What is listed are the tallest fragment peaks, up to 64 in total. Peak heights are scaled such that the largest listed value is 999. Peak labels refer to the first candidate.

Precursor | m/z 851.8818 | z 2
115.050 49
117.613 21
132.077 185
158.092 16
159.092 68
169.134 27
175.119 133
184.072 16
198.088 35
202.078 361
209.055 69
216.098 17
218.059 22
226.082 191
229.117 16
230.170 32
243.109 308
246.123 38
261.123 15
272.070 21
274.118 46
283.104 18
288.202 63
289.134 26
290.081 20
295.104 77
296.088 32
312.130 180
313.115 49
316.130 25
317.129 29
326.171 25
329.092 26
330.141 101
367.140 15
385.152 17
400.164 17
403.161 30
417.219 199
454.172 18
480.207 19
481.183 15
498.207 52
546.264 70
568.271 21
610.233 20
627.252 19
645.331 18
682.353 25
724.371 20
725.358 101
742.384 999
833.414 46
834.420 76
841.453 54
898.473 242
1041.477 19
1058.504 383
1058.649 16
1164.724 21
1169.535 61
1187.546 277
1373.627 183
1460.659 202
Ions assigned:
mz,ion
175.119,y1 +R
417.219,y4 +GNA
546.264,y5 +E
645.331,y6 +V
742.384,y7 +P
841.453,y8 +V
898.473,y9 +G
1058.504,y10 +C(cam)
1187.546,y11 +E
1373.627,y12 +W
1460.659,y13 +S
243.109,b2 +NQ
330.141,b3 +S
158.092,y1-NH3
724.371,y7-H2O
725.358,y7-NH3
1041.477,y10-NH3
1169.535,y11-H2O
226.082,b2-NH3
312.130,b3-H2O
313.115,b3-NH3
498.207,b4-H2O
627.252,b5-H2O
198.088,QS-H2O internal
216.098,QS internal
218.059,C(cam)G internal
229.117,VE internal
246.123,SW-CO internal
272.070,EC(cam)-H2O internal
274.118,SW internal
290.081,EC(cam) internal
316.130,WE internal
317.129,C(cam)GV internal
326.171,PVE internal
385.152,SWE-H2O internal
403.161,SWE internal
568.271,PVEGNA internal
159.092,Imm-W
Assignment: NQSWEC(cam)GVPVEGNAR
Estimated confidence: very strong, 99%
PTMs: carbamidomethylation on C6; Precursor error: -2.3 ppm; Matched intensity: 77%; Observed mass: 1701.749 Da; Residues whose order the peaks leave open: N1-Q2, G12-A14

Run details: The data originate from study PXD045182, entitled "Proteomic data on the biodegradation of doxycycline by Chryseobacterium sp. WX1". Species of origin: Chryseobacterium sp. P567. Sample conditions: strain: WX1; material: cells; time: 24 h; medium: doxycycline degradation medium. Proteins were proteolysed with trypsin. MS/MS on Orbitrap Exploris 480, fragmentation by HCD.